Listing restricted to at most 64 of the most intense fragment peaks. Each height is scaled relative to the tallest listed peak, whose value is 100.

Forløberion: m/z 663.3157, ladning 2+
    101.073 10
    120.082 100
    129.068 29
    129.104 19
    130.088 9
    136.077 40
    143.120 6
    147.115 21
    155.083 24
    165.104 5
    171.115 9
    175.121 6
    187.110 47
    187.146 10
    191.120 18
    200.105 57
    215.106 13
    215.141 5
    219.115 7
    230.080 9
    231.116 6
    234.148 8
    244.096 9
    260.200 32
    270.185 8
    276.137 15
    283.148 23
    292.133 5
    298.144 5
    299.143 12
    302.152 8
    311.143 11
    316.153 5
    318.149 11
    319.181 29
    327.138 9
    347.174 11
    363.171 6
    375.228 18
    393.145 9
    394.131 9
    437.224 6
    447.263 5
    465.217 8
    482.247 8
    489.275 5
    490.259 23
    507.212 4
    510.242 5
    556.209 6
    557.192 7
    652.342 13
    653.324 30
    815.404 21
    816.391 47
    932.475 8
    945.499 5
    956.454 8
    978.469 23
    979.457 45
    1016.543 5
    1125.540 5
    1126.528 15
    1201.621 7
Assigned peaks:
* 147.115 = y(1) +K
* 260.200 = y(2) +I
* 375.228 = y(3) +D
* 490.259 = y(4) +N[Deamidated]
* 653.324 = y(5) +Y
* 816.391 = y(6) +Y
* 979.457 = y(7) +Y
* 1126.528 = y(8) +F
* 129.068 = b(2) +AG
* 200.105 = b(3) +A
* 347.174 = b(4) +F
* 510.242 = b(5) +Y
* 129.104 = y(1)-H2O
* 130.088 = y(1)-NH3
* 101.073 = a(2)
* 319.181 = a(4)
* 482.247 = a(5)
* 191.120 = internal AF-CO
* 219.115 = internal AF
* 276.137 = internal GAF
* 283.148 = internal FY-CO
* 299.143 = internal YY-CO
* 311.143 = internal FY
* 327.138 = internal YY
* 394.131 = internal YN[Deamidated]D
* 507.212 = internal YN[Deamidated]DI
* 557.192 = internal YYN[Deamidated]D
* 120.082 = immonium F
* 136.077 = immonium Y
Top hit: AGAFYYYN[Deamidated]DIK (prob. 98%)
Mods: deamidation on N8
Formula: C64H84N12O19
Error: +14.5 ppm
Share of listed intensity explained: 66%
Precursor neutral mass: 1324.617 Da
Order not fixed by the main ion series: A1-G2

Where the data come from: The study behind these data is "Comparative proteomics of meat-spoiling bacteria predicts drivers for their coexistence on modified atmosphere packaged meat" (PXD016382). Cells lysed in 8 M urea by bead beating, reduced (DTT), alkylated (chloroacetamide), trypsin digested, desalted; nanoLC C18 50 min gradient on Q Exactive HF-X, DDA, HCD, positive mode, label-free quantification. The sample: material: bacterial cells; medium: meat simulation medium; time: exponential growth phase. Proteins were digested with trypsin. Fragment spectra were generated by HCD and measured on Q Exactive HF-X.